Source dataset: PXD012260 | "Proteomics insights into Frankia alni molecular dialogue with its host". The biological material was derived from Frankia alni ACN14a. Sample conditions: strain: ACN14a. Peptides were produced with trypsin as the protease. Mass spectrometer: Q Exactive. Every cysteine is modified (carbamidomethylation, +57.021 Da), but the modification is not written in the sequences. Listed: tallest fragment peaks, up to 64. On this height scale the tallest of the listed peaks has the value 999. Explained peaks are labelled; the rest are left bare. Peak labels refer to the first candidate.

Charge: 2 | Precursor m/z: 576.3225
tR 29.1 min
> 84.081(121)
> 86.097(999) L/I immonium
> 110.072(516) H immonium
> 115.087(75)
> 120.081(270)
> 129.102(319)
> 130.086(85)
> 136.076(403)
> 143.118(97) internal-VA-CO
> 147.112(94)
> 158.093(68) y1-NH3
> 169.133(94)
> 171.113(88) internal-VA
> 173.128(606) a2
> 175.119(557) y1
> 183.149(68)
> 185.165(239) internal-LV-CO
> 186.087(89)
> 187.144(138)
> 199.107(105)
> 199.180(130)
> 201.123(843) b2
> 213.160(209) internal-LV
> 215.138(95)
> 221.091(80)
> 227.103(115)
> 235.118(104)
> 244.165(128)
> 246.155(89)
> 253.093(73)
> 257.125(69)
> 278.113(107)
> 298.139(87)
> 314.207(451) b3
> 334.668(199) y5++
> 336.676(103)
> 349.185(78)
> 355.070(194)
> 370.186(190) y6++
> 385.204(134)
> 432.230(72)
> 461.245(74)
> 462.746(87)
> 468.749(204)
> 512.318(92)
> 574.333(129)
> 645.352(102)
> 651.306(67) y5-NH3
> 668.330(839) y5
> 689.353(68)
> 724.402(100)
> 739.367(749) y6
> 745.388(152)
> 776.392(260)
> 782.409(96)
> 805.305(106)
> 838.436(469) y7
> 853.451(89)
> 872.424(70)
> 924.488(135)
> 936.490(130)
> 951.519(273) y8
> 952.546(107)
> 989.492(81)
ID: SLLVAPQHMR (99%)
Monoisotopic mass: 1150.6281 Da | Precursor mass error: +2.0 ppm | Cleavages seen: 5 of 9 | Precursor neutral mass: 1150.630 Da
Probably mixed in: YGGVSLDQASR, 2+, precursor 576.79. Ions: b2 221.091, b3 278.113, y4 461.245, y6 689.353, y7 776.392